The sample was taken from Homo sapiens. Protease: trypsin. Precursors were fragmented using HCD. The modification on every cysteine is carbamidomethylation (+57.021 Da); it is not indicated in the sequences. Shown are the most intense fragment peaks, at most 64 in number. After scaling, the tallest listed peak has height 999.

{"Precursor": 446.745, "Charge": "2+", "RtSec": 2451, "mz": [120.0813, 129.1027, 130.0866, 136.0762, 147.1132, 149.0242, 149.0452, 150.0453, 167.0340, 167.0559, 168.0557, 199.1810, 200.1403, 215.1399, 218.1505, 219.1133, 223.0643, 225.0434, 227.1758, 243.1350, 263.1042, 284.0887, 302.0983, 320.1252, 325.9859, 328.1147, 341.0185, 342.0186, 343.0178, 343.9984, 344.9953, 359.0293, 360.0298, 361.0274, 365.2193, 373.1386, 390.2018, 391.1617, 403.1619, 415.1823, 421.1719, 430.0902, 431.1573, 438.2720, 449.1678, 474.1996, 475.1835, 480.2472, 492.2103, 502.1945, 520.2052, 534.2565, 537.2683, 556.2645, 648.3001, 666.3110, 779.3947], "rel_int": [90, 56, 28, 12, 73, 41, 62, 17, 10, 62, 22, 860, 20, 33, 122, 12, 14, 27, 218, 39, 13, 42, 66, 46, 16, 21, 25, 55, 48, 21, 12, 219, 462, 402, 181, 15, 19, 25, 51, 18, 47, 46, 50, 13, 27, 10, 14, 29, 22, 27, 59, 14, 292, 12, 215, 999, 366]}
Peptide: LLEGN[Deamidated]FAK, almost certain, 99%
Chemical formula: C41H65N9O13
Explained intensity: 67%
Backbone bonds with an ion: 7 of 7
Protein match: mRNA-capping enzyme (RNGTT, O60942)
Organism: Homo sapiens
Order not shown by the fragments: none
Labelled peaks:
immonium F	120.0813
y1-H2O	129.1027
y1-NH3	130.0866
y1	147.1132
a2	199.1810
y2-H2O	200.1403
int LE-CO	215.1399
y2	218.1505
int FA	219.1133
b2	227.1758
int LE	243.1350
int N[Deamidated]F	263.1042
int EGN[Deamidated]-H2O	284.0887
int EGN[Deamidated]	302.0983
int GN[Deamidated]F	320.1252
y3	365.2193
y7++	390.2018
int GN[Deamidated]FA	391.1617
int LEGN[Deamidated]	415.1823
int EGN[Deamidated]F	449.1678
y4	480.2472
y5	537.2683
y6-H2O	648.3001
y6	666.3110
y7	779.3947